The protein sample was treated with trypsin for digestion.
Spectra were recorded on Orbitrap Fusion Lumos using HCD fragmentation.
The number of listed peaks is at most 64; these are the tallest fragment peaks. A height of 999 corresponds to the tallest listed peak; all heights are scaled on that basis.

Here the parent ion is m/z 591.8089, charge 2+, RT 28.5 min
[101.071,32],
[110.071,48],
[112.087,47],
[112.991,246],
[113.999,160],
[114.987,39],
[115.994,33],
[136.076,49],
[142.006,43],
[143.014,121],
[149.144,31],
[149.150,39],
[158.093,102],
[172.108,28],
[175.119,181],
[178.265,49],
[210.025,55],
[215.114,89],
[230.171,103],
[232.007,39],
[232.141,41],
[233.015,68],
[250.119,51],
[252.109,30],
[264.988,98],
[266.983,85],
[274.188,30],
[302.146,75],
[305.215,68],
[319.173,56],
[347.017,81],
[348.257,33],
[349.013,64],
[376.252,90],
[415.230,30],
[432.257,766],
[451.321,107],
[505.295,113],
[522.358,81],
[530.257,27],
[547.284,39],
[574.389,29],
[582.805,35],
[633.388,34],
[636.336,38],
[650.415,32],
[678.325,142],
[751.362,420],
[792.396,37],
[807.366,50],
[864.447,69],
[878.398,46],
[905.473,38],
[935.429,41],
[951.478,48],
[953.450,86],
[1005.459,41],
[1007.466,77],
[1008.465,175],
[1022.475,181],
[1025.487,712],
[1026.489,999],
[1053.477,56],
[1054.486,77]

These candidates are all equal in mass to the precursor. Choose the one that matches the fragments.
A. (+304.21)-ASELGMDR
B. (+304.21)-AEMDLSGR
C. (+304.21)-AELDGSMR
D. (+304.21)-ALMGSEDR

Answer: B
The b and y ion matches total 3 for A, 13 for B, 5 for C and 3 for D.

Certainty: 99%
Fragment annotation: 432.26 [y4], 751.36 [b4], 175.12 [y1], 678.33 [y6], 505.30 [b2], 158.09 [y1-NH3], 376.25 [b1], 215.11 [y2-NH3], 302.15 [y3-NH3], 864.45 [b5], 305.22 [tag ion], 319.17 [y3], 807.37 [y7], 951.48 [b6], 112.09 [Imm-R-NH3], 232.14 [y2], 547.28 [y5], 636.34 [b3], 582.81 [prec-H2O++], 348.26 [a1], 415.23 [y4-NH3], 530.26 [y5-NH3]